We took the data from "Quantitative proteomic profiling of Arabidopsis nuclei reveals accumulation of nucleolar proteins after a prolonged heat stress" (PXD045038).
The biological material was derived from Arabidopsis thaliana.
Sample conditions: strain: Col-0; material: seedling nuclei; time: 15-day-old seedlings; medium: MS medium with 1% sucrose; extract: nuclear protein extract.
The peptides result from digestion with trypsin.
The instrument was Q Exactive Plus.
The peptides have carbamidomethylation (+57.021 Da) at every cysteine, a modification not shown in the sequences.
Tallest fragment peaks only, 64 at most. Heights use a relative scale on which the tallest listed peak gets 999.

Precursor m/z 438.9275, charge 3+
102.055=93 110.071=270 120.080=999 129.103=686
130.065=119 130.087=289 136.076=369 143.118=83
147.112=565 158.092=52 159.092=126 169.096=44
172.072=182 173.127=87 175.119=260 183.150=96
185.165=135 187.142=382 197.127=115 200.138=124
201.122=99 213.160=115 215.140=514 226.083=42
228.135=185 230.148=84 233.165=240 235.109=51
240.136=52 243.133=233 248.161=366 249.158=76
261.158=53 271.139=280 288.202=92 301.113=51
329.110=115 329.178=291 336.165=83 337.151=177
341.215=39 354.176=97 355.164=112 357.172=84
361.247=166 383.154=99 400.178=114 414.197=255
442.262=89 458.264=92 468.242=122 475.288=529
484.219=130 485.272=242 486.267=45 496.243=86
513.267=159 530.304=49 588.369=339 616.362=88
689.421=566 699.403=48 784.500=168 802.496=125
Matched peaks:
m/z 147.112: y1 +K
m/z 248.161: y2 +T
m/z 361.247: y3 +L
m/z 475.288: y4 +N
m/z 588.369: y5 +I
m/z 689.421: y6 +T
m/z 802.496: y7 +L
m/z 243.133: b2 +LE
m/z 357.172: b3 +N
m/z 414.197: b4 +G
m/z 513.267: b5 +V
m/z 129.103: y1-H2O
m/z 130.087: y1-NH3
m/z 230.148: y2-H2O
m/z 458.264: y4-NH3
m/z 784.500: y7-H2O
m/z 496.243: b5-NH3
m/z 215.140: a2
m/z 329.178: a3
m/z 485.272: a5
m/z 172.072: internal NG
m/z 185.165: internal VL-CO
m/z 200.138: internal IN-CO
m/z 213.160: internal VL
m/z 228.135: internal IN
m/z 271.139: internal NGV
m/z 301.113: internal ENG
m/z 341.215: internal INL
m/z 400.178: internal ENGV
m/z 442.262: internal LTIN
m/z 102.055: imm. E
Best hit: LENGVLTINLTK, almost certain, 99%
Chemical formula: C58H103N15O19
Theoretical neutral mass: 1313.7555 Da
Mass error: +4.0 ppm
Matched intensity: 60%
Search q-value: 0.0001
Precursor neutral mass: 1313.761 Da
Order taken from the database: L1-E2